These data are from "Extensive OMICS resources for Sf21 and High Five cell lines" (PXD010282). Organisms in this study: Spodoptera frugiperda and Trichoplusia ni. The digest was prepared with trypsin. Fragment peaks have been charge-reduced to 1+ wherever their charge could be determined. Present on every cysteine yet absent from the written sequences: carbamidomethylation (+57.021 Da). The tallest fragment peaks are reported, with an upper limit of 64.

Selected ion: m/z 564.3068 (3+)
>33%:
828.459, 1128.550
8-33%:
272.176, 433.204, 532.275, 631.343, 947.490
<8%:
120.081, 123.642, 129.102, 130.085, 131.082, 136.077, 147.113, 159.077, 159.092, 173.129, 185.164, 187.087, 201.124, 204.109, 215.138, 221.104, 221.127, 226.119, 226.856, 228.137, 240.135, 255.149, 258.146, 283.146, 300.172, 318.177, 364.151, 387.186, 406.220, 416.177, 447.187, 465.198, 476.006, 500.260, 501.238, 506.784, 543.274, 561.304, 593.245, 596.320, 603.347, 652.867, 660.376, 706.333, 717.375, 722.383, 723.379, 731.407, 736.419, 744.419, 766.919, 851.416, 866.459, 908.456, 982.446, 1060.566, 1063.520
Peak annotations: y5 = 532.275 | y4 = 433.204 | b9 = 947.490 | y6 = 631.343 | b10 = 1060.566 | immonium F = 120.081 | y1-H2O = 129.102 | b3-H2O = 240.135 | y1 = 147.113 | y11++ = 596.320 | y7 = 744.419 | b3 = 258.146 | y3 = 318.177 | y14++ = 766.919 | y12++ = 652.867 | y4-NH3 = 416.177 | b4 = 387.186 | y13++ = 717.375 | b2 = 159.077 | y2++ = 131.082 | y1-NH3 = 130.085
ID: GTVEIKDGFLVVN[Deamidated]GNK, 0.95
Modified residues: deamidation on N13; Calculated monoisotopic mass: 1689.8938 Da; Precursor mass error: +2.8 ppm; Intensity explained: 33%; Protein: Glyceraldehyde-3-phosphate dehydrogenase (LOC113509001, A0A2H4WW83); Order taken from the database: G1-T2, K6-F9